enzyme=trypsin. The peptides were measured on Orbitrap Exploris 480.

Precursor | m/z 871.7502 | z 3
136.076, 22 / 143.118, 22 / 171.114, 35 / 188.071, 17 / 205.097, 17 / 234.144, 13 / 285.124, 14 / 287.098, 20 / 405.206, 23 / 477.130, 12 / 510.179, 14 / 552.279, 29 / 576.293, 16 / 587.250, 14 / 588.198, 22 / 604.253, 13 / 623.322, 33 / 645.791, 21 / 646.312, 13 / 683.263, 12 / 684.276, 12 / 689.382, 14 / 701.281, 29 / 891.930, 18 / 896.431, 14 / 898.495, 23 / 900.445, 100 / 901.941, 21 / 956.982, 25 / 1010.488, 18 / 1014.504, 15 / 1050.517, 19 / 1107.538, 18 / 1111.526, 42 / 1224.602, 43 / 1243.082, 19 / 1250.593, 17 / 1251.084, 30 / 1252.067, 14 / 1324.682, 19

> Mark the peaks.
234.144: y(2) +SK, 405.206: y(4) +GN, 552.279: y(5) +F, 623.322: y(6) +A, 896.431: y(8) +C[+57.0215]I, 1010.488: y(9) +N, 1111.526: y(10) +T, 1224.602: y(11) +I, 900.445: y(17)++, 956.982: y(18)++ +I, 1014.504: y(19)++ +D, 1107.538: y(21)++ +DA, 1250.593: y(25)++, 171.114: b(2) +LG, 701.281: b(8), 645.791: b(14)++, 891.930: y(17)-NH3++, 683.263: b(8)-H2O, 143.118: a(2), 205.097: FG internal, 287.098: GGGD internal, 1251.084: y(25)++ isotope

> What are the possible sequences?
LGGGDDADIGPANHVITNC[+57.0215]IAFGNSK
Match confidence: almost certain